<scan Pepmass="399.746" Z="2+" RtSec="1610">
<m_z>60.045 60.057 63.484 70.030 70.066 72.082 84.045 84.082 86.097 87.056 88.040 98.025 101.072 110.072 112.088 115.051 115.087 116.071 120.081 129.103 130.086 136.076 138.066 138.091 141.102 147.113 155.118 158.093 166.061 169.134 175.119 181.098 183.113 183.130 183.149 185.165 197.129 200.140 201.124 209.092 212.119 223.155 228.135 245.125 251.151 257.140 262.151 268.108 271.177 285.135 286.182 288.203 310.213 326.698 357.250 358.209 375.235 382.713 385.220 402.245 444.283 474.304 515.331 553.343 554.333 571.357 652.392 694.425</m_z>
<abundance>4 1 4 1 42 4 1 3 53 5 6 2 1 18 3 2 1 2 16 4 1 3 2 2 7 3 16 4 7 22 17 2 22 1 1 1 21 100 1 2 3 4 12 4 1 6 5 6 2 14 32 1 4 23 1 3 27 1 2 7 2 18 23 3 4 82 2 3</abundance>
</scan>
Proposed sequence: NLPVISR, probability 0.99
Modifications: none
Molecular formula: C35H63N11O10
Cleavages seen: 5 of 6
Peak assignments:
imm. S 60.045
imm. P 70.066
imm. V 72.082
imm. L/I 86.097
a1 87.056
imm. R-17 112.088
y1-17 158.093
internal PV-28 169.134
y1 175.119
internal IS-18 183.113
internal PV 197.129
a2 200.140
internal IS 201.124
b2 228.135
y2-17 245.125
y2 262.151
y5^2+ 286.182
internal LPV 310.213
y3-17 358.209
y3 375.235
y4 474.304
y5-18 553.343
y5-17 554.333
y5 571.357

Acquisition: Proteins were digested with trypsin. Fragmentation mode: HCD.